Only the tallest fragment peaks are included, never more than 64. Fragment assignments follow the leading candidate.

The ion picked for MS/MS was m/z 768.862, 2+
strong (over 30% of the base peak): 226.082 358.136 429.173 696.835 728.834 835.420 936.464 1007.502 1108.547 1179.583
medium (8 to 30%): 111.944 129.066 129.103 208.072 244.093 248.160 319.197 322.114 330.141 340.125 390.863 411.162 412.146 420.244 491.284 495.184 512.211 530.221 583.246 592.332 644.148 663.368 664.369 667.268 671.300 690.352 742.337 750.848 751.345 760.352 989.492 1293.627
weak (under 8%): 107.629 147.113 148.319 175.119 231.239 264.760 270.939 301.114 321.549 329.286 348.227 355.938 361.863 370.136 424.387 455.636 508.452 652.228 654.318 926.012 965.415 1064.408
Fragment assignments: {"147.11": "y1 +K", "248.16": "y2 +T", "319.20": "y3 +A", "420.24": "y4 +T", "491.28": "y5 +A", "592.33": "y6 +T", "663.37": "y7 +A", "835.42": "y9 +GD", "936.46": "y10 +T", "1007.50": "y11 +A", "1108.55": "y12 +T", "1179.58": "y13 +A", "1293.63": "y14 +N", "244.09": "b2 +(+42.01)-NS", "358.14": "b3 +N", "429.17": "b4 +A", "530.22": "b5 +T", "129.10": "y1-H2O", "989.49": "y11-H2O", "226.08": "b2-H2O", "340.13": "b3-H2O", "411.16": "b4-H2O", "412.15": "b4-NH3", "512.21": "b5-H2O", "583.25": "b6-H2O", "129.07": "a1", "330.14": "a3", "760.35": "parent-NH3 2+"}
Peptide: (+42.01)-NSNATATGDATATATK
Match confidence: 0.85
Lower-ranked matches: none of these (confidence 0.15)
Molecular formula: C60H101N19O28
Theoretical neutral mass: 1535.7063 Da
Matched intensity: 65%
Protein: Protein clueless (clu, A1ZAB5)
Protein positions: 9-24
Measured neutral mass: 1535.709 Da
Residues whose order the peaks leave open: N1-S2, G8-D9

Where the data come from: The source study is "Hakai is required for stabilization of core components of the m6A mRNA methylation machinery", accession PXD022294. Origin (species): Drosophila melanogaster. Peptides were produced with trypsin as the protease. Fragmentation: HCD; instrument: Q Exactive Plus.